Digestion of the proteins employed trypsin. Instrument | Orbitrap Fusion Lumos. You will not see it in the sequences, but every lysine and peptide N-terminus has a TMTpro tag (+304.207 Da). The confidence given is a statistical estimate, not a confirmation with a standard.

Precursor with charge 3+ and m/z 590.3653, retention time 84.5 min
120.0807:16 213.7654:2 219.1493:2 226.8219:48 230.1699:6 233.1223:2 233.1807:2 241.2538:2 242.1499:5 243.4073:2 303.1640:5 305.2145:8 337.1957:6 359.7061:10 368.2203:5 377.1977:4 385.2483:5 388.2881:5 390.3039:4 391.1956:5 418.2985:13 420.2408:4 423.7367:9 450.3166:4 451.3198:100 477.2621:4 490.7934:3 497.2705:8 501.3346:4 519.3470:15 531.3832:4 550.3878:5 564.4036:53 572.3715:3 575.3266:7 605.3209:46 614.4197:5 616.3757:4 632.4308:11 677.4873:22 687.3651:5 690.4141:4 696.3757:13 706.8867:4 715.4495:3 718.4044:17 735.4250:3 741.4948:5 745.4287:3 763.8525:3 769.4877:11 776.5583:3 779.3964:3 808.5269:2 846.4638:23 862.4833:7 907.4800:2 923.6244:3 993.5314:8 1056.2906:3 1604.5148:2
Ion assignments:
y1: 451.32
y2: 564.40
y3: 677.49
y4: 776.56
y5: 923.62
b1: 420.24
b2: 477.26
b3: 605.32
b4: 718.40
b5: 846.46
b6: 993.53
a4: 690.41
QI internal: 242.15
immonium F: 120.08
whole tag: 305.21
Rank 1: DGQIQFVLLK [99%]
Elemental formula: C70[13C]14H139N15[15N]4O21
Monoisotopic mass: 1768.0744 Da
Intensity explained: 53%
Neutral mass: 1768.074 Da
Order taken from the database: none